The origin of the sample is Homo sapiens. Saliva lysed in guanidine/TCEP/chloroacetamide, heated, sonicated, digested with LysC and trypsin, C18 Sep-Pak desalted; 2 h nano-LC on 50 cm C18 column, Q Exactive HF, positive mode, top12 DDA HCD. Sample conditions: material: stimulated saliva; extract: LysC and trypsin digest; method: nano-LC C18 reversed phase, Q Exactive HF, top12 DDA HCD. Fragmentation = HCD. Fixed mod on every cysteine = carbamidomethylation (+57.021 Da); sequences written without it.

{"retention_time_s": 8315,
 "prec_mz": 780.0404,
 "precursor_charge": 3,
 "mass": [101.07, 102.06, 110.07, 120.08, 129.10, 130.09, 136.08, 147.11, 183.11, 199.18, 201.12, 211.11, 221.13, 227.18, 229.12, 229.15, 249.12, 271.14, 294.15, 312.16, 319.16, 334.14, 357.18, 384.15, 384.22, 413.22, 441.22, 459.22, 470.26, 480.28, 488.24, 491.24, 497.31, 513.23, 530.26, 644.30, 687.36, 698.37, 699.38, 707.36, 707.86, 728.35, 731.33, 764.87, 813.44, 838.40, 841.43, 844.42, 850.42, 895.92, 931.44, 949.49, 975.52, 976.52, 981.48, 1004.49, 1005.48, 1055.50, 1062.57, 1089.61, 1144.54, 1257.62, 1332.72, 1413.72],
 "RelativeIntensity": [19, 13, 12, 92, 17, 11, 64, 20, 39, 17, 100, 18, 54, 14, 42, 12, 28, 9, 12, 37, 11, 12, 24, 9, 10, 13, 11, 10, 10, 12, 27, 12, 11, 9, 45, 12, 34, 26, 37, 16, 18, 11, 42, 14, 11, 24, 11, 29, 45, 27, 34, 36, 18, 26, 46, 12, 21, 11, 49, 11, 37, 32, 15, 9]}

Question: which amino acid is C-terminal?
Residue: lysine (K).

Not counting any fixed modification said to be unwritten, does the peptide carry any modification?
The answer is no.

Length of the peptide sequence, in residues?
21 amino acid residues.

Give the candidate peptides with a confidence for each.
EVTFADFDGVLYHISNPNGDK
Confidence in the match: 99%
Next best: none in contention

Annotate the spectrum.
147.11 y1; 319.16 y3; 530.26 y5; 644.30 y6; 731.33 y7; 844.42 y8; 981.48 y9; 491.24 y9 2+; 1144.54 y10; 1257.62 y11; 1413.72 y13; 707.36 y13 2+; 764.87 y14 2+; 838.40 y15 2+; 895.92 y16 2+; 931.44 y17 2+; 1055.50 y19 2+; 229.12 b2; 129.10 y1-H2O; 130.09 y1-NH3; 513.23 y5-NH3; 211.11 b2-H2O; 312.16 b3-H2O; 459.22 b4-H2O; 102.06 a1; 201.12 a2; 221.13 internal-TF-CO; 249.12 internal-TF; 334.14 internal-FAD; 384.15 internal-PNGD; 110.07 H immonium; 120.08 F immonium; 136.08 Y immonium; 707.86 y13 2+ isotope

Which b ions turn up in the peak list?
b2.

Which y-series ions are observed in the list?
y1, y3, y5, y6, y7, y8, y9, y10, y11, y13, y14, y15, y16, y17 and y19.

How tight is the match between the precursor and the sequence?
Error in ppm: +3.4 (calculated m/z 780.0377).

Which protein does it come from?
Actin-related protein 2/3 complex subunit 2 (ARPC2, O15144), residues 32 to 52.